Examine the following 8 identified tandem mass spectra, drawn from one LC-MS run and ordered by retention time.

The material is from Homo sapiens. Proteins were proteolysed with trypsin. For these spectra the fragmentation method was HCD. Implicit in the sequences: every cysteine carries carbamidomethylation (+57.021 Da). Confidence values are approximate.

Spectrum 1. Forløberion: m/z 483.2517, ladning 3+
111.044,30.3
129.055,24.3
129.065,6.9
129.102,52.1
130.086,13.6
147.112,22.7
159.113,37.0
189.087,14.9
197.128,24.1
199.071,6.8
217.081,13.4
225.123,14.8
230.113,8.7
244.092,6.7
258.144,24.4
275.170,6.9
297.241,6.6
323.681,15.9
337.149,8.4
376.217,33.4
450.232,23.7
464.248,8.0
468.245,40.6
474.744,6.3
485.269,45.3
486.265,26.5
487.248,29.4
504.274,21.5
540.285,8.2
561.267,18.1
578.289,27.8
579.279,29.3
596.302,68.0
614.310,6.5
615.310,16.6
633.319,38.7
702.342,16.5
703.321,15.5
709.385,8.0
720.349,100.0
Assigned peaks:
129.10: y1-H2O+
130.09: y1-NH3+
147.11: y1+
189.09: internal SE-CO
199.07: internal SE-H2O
217.08: internal SE
225.12: b2-H2O+
230.11: internal QT
244.09: internal DQ
258.14: y2-NH3+
275.17: y2+
376.22: y3+
468.25: b4-H2O+
485.27: internal LKDQ
486.27: y4-H2O+
487.25: y4-NH3+
504.27: y4+
596.30: b5-H2O+
614.31: b5+
615.31: y5-H2O+
633.32: y5+
702.34: y6-H2O+
703.32: y6-NH3+
709.39: b6-H2O+
720.35: y6+
Interpretation: ELKDQLSEQTQK as its M+1 isotope
Match confidence: 90%
Other possibilities: n/a

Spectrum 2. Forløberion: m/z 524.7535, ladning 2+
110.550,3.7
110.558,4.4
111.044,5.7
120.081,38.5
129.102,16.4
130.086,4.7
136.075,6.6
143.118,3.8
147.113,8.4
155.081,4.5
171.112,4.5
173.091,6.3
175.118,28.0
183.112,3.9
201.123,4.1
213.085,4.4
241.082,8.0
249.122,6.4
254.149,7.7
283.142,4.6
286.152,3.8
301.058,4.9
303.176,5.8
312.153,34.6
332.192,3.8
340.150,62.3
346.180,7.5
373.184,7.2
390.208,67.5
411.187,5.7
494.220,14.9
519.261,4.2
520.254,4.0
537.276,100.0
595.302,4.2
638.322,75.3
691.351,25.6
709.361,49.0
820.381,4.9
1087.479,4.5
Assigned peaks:
120.08: F immonium
143.12: internal VA-CO
155.08: internal AT-H2O
171.11: internal VA
173.09: internal AT
175.12: y1+
213.09: a2+
241.08: b2+
249.12: internal TF
286.15: y2-NH3+
303.18: y2+
312.15: a3+
340.15: b3+
346.18: y6-H2O++
373.18: y3-NH3+
390.21: y3+
411.19: b4+
494.22: b5-H2O+
519.26: y4-H2O+
520.25: y4-NH3+
537.28: y4+
638.32: y5+
691.35: y6-H2O+
709.36: y6+
Interpretation: [-17.0265]-QEVATFSQR
Match confidence: 99%
Other possibilities: n/a

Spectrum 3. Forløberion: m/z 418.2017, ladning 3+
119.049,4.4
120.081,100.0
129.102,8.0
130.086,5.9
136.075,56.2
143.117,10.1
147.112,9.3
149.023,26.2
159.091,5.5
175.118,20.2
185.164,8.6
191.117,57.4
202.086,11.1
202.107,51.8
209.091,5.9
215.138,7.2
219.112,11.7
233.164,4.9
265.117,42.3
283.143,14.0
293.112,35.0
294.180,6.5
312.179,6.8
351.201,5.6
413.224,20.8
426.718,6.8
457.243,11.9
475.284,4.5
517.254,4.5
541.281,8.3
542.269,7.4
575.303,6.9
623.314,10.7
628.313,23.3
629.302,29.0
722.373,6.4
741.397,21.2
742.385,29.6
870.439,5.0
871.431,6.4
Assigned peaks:
120.08: F immonium
136.08: Y immonium
175.12: y1+
191.12: a2+
219.11: b2+
265.12: internal YE-CO
293.11: internal YE
312.18: y2+
413.22: y3+
542.27: y4+
629.30: y5+
742.39: y6+
871.43: y7+
Interpretation: AFYELSQ[+0.9840]THR
Match confidence: 99%
Other possibilities: n/a

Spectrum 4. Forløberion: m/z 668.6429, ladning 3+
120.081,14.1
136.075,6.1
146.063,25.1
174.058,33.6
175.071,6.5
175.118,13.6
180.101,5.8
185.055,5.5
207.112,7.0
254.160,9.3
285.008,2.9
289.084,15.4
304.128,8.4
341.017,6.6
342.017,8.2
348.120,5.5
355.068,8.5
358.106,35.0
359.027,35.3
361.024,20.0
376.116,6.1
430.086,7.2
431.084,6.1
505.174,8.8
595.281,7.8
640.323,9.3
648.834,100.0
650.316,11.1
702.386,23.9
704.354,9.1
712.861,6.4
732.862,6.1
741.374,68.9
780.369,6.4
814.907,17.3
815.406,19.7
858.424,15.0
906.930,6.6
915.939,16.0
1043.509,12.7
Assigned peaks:
120.08: F immonium
146.06: a1+
174.06: b1+
175.12: y1+
254.16: internal PR
289.08: b2+
348.12: a3+
358.11: b3-H2O+
376.12: b3+
505.17: b4-H2O+
595.28: internal PRPED
640.32: y11-NH3++
648.83: y11++
702.39: y6+
704.35: y12-NH3++
712.86: y12++
732.86: y13-NH3++
741.37: y13++
814.91: y14++
815.41: y14++ isotope
858.42: y15++
906.93: y16-H2O++
915.94: y16++
1043.51: y9+
Interpretation: [+42.0106]-MDSFGQPRPEDNQSVVR
Match confidence: 99%
Other possibilities: n/a

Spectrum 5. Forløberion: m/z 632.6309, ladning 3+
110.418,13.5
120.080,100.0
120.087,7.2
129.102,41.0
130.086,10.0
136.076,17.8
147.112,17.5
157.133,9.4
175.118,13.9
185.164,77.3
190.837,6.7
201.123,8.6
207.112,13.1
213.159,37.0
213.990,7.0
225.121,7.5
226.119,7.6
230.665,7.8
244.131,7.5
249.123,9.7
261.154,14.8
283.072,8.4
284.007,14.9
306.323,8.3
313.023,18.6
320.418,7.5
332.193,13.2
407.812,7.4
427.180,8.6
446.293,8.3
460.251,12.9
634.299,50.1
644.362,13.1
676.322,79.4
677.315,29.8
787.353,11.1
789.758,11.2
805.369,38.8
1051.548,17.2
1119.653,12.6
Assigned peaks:
120.08: F immonium
129.10: y1-H2O+
130.09: y1-NH3+
147.11: y1+
185.16: a2+
201.12: internal LS
213.16: b2+
244.13: y2-NH3+
261.15: y2+
332.19: y3+
460.25: y4+
676.32: y6+
787.35: y7-H2O+
805.37: y7+
Interpretation: LVLSDEEASFESEQANK
Match confidence: 90%
Other possibilities: n/a

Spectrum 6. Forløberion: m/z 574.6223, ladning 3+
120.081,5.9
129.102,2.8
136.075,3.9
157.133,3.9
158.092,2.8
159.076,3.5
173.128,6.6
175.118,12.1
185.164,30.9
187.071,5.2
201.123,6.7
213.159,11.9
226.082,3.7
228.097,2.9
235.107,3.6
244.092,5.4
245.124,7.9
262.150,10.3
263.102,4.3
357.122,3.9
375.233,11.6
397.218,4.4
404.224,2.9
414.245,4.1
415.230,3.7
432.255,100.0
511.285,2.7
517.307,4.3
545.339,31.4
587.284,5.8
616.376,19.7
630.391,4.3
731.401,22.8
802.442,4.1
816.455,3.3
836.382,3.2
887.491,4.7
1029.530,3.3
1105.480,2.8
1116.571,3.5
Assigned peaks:
158.09: y1-NH3+
159.08: internal GT
173.13: internal LS-CO
175.12: y1+
185.16: a2+
187.07: internal AD
201.12: internal LS
213.16: b2+
226.08: internal EN-H2O
244.09: internal EN
245.12: y2-NH3+
262.15: y2+
375.23: y3+
414.25: y4-H2O+
415.23: y4-NH3+
432.26: y4+
545.34: y5+
587.28: b5+
616.38: y6+
731.40: y7+
802.44: y8+
1029.53: y11-H2O+
1105.48: b11+
1116.57: y12-H2O+
Interpretation: LVENMSSGTADALGLSR as its M+1 isotope
Match confidence: 90%
Other possibilities: n/a

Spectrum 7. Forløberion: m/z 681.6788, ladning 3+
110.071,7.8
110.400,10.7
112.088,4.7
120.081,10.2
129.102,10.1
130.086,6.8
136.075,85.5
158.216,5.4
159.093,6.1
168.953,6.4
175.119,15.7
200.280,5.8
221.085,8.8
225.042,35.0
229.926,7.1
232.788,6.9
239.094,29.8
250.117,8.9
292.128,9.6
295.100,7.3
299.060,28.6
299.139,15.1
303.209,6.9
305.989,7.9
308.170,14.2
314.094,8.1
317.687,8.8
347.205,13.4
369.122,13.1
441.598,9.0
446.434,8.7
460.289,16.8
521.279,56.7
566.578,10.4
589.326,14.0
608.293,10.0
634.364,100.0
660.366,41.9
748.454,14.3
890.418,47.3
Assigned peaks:
110.07: H immonium
136.08: Y immonium
175.12: y1+
292.13: internal YQ
308.17: b3+
317.69: b6++
347.21: y3+
460.29: y4+
521.28: b5+
589.33: y5+
634.36: b6+
660.37: y6+
890.42: y8+
Interpretation: HAVVNLINYQDDAELATR as its M+1 isotope
Match confidence: 90%
Other possibilities: n/a

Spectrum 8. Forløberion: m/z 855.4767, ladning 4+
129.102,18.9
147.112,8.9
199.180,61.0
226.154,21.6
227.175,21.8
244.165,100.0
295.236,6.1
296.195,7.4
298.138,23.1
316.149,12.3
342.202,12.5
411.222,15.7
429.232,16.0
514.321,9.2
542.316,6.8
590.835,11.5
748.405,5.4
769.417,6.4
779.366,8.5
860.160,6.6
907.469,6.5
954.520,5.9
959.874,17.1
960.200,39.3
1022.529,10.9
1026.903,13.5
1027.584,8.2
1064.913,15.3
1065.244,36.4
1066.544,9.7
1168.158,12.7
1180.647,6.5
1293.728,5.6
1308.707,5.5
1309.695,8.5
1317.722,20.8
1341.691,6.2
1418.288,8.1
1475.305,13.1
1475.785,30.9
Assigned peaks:
129.10: y1-H2O+
147.11: y1+
199.18: a2+
226.15: y2-H2O+
227.18: b2+
244.17: y2+
298.14: internal LDS-H2O
316.15: internal LDS
342.20: b3+
411.22: b4-H2O+
429.23: b4+
514.32: a5+
542.32: b5+
860.16: y22+++
959.87: y25+++
960.20: y25+++ isotope
1022.53: y8+
1064.91: y28+++
1065.24: y28+++ isotope
Interpretation: LLDSLPSDTRLVLLNAIYLSAKWKTTFDPK
Match confidence: 90%
Other possibilities: n/a